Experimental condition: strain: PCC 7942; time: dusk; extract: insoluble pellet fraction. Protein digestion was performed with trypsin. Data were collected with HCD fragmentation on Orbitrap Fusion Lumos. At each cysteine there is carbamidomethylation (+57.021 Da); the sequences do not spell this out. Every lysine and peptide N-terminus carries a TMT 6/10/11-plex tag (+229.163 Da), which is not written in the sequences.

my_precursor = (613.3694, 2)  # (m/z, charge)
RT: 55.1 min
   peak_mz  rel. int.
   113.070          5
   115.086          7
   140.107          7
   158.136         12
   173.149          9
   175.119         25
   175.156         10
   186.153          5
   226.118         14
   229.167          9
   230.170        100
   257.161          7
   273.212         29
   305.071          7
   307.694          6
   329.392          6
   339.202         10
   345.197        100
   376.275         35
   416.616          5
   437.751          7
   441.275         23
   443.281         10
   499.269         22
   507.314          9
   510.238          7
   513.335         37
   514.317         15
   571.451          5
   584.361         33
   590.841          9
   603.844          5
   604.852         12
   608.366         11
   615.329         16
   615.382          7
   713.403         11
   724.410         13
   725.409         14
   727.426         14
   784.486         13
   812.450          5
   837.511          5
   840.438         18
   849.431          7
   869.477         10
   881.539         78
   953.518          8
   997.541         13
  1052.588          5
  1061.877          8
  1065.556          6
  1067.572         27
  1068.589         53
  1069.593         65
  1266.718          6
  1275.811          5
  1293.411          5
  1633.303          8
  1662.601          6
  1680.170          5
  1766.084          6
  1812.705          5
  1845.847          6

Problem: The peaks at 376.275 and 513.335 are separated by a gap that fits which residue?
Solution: The peaks are 137.060 apart, matching histidine (H) with residue mass 137.059.

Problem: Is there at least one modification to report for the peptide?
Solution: No modification to report.

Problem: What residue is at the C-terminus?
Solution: K, lysine.

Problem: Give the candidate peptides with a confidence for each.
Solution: DPGLTHK
Match confidence: confident

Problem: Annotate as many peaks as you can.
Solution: 376.275 = y1; 513.335 = y2; 784.486 = y5; 881.539 = y6; 441.275 = y6(2+); 345.197 = b1; 499.269 = b3; 713.403 = b5; 604.852 = parent-17(2+); 230.170 = intact tag